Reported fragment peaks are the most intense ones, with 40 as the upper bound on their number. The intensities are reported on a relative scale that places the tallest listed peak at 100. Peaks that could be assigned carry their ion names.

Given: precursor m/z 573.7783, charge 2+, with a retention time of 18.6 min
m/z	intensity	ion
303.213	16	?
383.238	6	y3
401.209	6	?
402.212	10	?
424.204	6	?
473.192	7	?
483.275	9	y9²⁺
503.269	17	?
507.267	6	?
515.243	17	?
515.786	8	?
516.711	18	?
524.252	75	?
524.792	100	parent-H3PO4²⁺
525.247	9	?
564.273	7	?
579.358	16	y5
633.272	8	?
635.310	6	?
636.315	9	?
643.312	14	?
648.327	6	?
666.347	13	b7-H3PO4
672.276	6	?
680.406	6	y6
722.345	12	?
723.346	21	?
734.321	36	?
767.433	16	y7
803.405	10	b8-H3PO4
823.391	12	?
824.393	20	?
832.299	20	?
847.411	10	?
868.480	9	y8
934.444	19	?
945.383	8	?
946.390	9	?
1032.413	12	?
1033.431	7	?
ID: T[+79.9663]PTSTPVHVK
Probability correct: 99%
Modifications: phosphorylation on T1
Molecular formula: C47H80N13O18P
Theoretical neutral mass: 1145.5482 Da
Mass error: -5.4 ppm
Backbone bonds with an ion: 6 of 9
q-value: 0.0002
Source protein: YEATS domain-containing protein 2 (YEATS2, Q9ULM3)
Neutral mass: 1145.542 Da

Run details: The material is from Homo sapiens. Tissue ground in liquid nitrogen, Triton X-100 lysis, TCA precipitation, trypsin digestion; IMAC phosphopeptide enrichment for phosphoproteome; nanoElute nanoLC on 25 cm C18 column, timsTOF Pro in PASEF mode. The protein sample was treated with trypsin for digestion.